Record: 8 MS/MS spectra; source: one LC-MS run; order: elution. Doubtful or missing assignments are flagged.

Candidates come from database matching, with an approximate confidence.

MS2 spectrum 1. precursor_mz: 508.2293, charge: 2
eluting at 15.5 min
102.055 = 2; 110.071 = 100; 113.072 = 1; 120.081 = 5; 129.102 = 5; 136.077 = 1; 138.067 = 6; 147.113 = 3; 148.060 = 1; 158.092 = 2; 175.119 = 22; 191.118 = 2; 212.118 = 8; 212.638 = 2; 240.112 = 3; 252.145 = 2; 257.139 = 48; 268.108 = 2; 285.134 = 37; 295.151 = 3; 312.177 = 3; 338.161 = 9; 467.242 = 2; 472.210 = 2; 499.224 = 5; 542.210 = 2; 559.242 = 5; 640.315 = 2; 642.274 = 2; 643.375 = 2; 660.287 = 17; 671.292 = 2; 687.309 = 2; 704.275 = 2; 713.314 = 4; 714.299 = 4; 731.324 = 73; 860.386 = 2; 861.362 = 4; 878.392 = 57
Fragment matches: 175.119 (y1 +R), 312.177 (y2 +H), 472.210 (y3 +C[Carbamidomethyl]), 559.242 (y4 +S), 660.287 (y5 +T), 731.324 (y6 +A), 878.392 (y7 +F), 285.134 (b2 +HF), 704.275 (b6), 158.092 (y1-NH3), 295.151 (y2-NH3), 542.210 (y4-NH3), 642.274 (y5-H2O), 713.314 (y6-H2O), 714.299 (y6-NH3), 860.386 (y7-H2O), 861.362 (y7-NH3), 338.161 (b3-H2O), 257.139 (a2), 499.224 (p-H2O^2), 110.071 (imm. H), 120.081 (imm. F)
Best hit: HFATSC[Carbamidomethyl]HR
Match confidence: very high
Other possibilities: n/a
Elemental formula: C42H62N16O12S | Precursor mass error: -1.3 ppm

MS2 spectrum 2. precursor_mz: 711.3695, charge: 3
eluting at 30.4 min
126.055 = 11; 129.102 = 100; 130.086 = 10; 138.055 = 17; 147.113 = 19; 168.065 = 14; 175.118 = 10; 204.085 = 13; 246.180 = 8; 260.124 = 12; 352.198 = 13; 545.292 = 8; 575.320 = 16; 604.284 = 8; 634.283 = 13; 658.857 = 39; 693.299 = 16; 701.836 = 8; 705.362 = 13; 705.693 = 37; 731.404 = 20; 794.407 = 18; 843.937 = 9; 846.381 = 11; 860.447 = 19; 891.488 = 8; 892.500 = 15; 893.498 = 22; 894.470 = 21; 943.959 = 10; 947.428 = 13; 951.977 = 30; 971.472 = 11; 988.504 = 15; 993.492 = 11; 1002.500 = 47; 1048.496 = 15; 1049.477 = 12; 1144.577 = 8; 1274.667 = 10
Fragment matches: 147.113 (y1 +K), 246.180 (y2 +V), 575.320 (y5 +SNQ), 731.404 (y7 +GV), 860.447 (y8 +E), 988.504 (y9 +Q), 1274.667 (y12 +GTK), 794.407 (y15^2 +ANQ), 843.937 (y16^2 +V), 894.470 (y17^2 +T), 951.977 (y18^2 +D), 1002.500 (y19^2 +T), 545.292 (b5), 1144.577 (b11), 943.959 (b18^2), 993.492 (b19^2 +V), 129.102 (y1-H2O), 130.086 (y1-NH3), 971.472 (y9-NH3), 705.362 (p-H2O^3), 705.693 (p-NH3^3)
Best hit: KTDTVANQGTKQEGVSNQVK
Match confidence: very high
Other possibilities: n/a
Elemental formula: C87H150N28O34 | Precursor mass error: -0.1 ppm

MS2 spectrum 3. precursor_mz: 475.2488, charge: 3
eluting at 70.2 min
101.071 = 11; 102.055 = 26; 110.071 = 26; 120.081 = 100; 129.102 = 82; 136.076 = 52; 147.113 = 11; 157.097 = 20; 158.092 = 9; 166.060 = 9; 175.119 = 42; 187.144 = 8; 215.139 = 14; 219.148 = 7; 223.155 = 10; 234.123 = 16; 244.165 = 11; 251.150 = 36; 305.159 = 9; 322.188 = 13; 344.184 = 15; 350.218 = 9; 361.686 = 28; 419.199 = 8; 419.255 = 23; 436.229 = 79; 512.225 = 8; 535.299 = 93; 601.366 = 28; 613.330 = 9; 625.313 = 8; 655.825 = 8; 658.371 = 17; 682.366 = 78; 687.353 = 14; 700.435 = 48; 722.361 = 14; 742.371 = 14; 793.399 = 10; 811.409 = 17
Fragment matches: 175.119 (y1 +R), 322.188 (y2 +F), 436.229 (y3 +N), 535.299 (y4 +V), 682.366 (y5 +F), 811.409 (y6 +E), 655.825 (y10^2), 613.330 (b5), 742.371 (b6 +E), 625.313 (b10^2), 158.092 (y1-NH3), 305.159 (y2-NH3), 419.199 (y3-NH3), 793.399 (y6-H2O), 101.071 (imm. Q), 102.055 (imm. E), 120.081 (imm. F)
Best hit: LKENQEFVNFR
Match confidence: very high
Other possibilities: n/a
Elemental formula: C64H98N18O19 | Precursor mass error: -0.7 ppm

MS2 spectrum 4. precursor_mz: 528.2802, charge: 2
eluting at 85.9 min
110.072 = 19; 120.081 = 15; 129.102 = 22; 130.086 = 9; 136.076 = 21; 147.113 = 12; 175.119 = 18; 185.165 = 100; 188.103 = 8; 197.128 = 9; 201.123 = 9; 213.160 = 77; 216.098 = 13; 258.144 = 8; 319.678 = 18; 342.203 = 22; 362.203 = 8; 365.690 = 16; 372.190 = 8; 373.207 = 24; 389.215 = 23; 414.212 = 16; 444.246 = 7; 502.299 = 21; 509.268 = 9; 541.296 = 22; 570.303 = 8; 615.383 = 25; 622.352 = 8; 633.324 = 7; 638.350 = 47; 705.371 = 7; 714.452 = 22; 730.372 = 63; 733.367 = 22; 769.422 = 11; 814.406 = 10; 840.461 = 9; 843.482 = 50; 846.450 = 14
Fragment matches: 147.113 (y1 +K), 362.203 (y4 +TGG), 509.268 (y5 +F), 622.352 (y6 +L), 769.422 (y7 +F), 840.461 (y8 +A), 216.098 (b2 +NT), 129.102 (y1-H2O), 130.086 (y1-NH3), 188.103 (a2), 120.081 (imm. F)
Best hit: NTAFLFTGGK
Match confidence: high
Other possibilities: n/a
Elemental formula: C49H74N12O14 | Precursor mass error: +1.0 ppm
Likely also present: YLHVGYIVPPAPEK [z=3] - 373.207 (y3), 414.212 (b3), 444.246 (y4), 541.296 (y5), 570.303 (b5), 638.350 (y6), 733.367 (b6), 846.450 (b7)

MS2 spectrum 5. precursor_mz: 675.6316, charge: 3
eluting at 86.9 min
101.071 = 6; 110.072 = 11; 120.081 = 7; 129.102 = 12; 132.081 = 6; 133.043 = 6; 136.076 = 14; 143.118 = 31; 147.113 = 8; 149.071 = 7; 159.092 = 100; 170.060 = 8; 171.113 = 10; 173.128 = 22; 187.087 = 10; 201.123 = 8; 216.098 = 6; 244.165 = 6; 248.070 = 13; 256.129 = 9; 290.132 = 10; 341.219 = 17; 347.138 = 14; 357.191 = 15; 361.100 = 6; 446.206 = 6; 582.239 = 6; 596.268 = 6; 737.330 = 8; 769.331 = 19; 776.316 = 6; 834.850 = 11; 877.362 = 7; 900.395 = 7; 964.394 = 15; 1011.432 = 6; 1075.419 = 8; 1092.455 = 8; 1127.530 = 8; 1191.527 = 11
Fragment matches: 147.113 (y1 +K), 582.239 (y4 +M[Oxidation]QC[Carbamidomethyl]), 776.316 (y6 +GH), 877.362 (y7 +T), 964.394 (y8 +S), 1092.455 (y9 +Q), 1191.527 (y10 +V), 596.268 (y10^2), 769.331 (y13^2 +SC[Carbamidomethyl]V), 834.850 (y14^2 +M), 171.113 (b2 +GL), 357.191 (b3 +W), 129.102 (y1-H2O), 900.395 (y8-CH4SO), 1075.419 (y9-NH3), 1127.530 (y10-CH4SO), 737.330 (y13-CH4SO^2), 143.118 (a2), 216.098 (int QS), 248.070 (int SC[Carbamidomethyl]), 347.138 (int SC[Carbamidomethyl]V), 446.206 (int SC[Carbamidomethyl]VV), 101.071 (imm. Q), 110.072 (imm. H), 133.043 (imm. C(cam)), 159.092 (imm. W)
Best hit: GLWMSC[Carbamidomethyl]VVQSTGHM[Oxidation]QC[Carbamidomethyl]K
Match confidence: very high
Other possibilities: n/a
Elemental formula: C83H133N25O26S4 | Precursor mass error: -0.3 ppm

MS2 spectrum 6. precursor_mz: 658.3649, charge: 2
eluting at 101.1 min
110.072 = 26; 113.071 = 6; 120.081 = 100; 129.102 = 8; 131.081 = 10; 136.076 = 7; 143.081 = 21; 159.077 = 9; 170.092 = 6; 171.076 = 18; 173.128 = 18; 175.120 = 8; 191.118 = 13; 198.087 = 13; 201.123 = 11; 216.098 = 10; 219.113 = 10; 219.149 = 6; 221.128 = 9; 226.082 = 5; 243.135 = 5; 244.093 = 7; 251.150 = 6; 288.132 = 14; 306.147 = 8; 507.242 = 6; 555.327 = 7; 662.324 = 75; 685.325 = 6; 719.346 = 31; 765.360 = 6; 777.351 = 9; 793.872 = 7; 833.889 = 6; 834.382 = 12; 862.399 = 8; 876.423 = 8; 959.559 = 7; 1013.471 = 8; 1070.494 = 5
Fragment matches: 959.559 (y9), 244.093 (b2 +EN), 129.102 (y1-H2O), 201.123 (y2-NH3), 226.082 (b2-H2O), 216.098 (a2)
Best hit: ENLSATLQQLAK
Match confidence: low
Other possibilities: n/a

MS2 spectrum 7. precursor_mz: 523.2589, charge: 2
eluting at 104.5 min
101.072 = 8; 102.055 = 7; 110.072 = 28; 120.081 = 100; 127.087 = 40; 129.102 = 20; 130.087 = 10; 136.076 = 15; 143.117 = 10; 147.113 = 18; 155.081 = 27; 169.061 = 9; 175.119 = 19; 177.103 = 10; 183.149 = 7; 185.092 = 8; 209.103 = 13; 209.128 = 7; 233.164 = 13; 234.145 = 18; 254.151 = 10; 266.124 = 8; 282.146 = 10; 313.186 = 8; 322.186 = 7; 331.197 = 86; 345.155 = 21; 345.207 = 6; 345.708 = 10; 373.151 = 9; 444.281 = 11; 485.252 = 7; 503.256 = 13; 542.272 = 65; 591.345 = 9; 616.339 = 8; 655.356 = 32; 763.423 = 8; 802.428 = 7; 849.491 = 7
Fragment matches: 175.119 (y1 +R), 485.252 (y3 +FY), 542.272 (y4 +G), 655.356 (y5 +L), 802.428 (y6 +F), 169.061 (b2-H2O), 373.151 (b4-H2O), 102.055 (a1), 120.081 (imm. F), 136.076 (imm. Y)
Best hit: EGGFLGFYR
Match confidence: very high
Other possibilities: n/a
Elemental formula: C50H68N12O13 | Precursor mass error: +0.4 ppm

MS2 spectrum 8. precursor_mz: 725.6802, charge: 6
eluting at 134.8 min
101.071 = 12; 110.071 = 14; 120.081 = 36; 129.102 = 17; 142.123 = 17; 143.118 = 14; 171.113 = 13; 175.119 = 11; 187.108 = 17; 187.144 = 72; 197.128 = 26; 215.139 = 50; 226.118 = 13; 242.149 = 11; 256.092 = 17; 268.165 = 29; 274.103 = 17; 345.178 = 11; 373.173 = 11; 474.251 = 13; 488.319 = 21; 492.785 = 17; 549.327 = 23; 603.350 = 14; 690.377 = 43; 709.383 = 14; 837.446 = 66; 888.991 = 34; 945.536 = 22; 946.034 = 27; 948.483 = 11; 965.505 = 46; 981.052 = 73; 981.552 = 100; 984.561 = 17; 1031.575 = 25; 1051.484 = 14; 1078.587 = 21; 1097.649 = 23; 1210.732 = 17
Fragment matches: 274.103 (b3 +GTD), 373.173 (b4 +V), 129.102 (y1-H2O), 256.092 (b3-H2O), 345.178 (a4), 101.071 (imm. Q), 110.071 (imm. H), 120.081 (imm. F)
Best hit: GTDVITLLNTVHYDSDQFKTPQEFNPEHFLDDNHSFK
Match confidence: low
Other possibilities: n/a

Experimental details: Sample: Mus musculus. Sample details: genotype: wild type; material: lung; extract: integral membrane fraction (carbonate-extracted); time: adult. The protease used was trypsin.